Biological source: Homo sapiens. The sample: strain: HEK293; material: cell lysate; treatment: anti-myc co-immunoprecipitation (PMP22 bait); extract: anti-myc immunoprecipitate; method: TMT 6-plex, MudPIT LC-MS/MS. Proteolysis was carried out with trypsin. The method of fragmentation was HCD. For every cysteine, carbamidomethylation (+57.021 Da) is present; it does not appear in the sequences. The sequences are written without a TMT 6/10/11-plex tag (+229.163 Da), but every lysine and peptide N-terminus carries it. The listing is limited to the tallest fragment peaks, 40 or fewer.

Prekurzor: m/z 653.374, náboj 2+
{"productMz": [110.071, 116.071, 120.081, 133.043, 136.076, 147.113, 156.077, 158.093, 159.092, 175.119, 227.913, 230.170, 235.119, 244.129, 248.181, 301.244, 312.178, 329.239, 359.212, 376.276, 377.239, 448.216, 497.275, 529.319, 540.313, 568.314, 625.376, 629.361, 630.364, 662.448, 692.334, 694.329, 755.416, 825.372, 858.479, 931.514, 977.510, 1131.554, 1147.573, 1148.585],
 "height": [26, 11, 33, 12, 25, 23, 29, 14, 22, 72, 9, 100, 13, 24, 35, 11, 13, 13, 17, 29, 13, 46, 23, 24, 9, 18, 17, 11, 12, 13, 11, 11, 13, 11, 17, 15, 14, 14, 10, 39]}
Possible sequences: {"VVLTCELSR": "fairly confident"}
PTMs: only the fixed ones
Chemical formula: C53[13C]4H101N14[15N]O17S
Calculated mass: 1304.7325 Da
Backbone bonds with an ion: 3 of 8
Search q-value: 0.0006
Organism: Homo sapiens
Precursor neutral mass: 1304.733 Da
Fragment ions:
175.119  y1
977.510  y8
329.239  b1
931.514  b6
158.093  y1-NH3
244.129  y4-NH3++
301.244  a1
133.043  imm(C(cam))
230.170  intact tag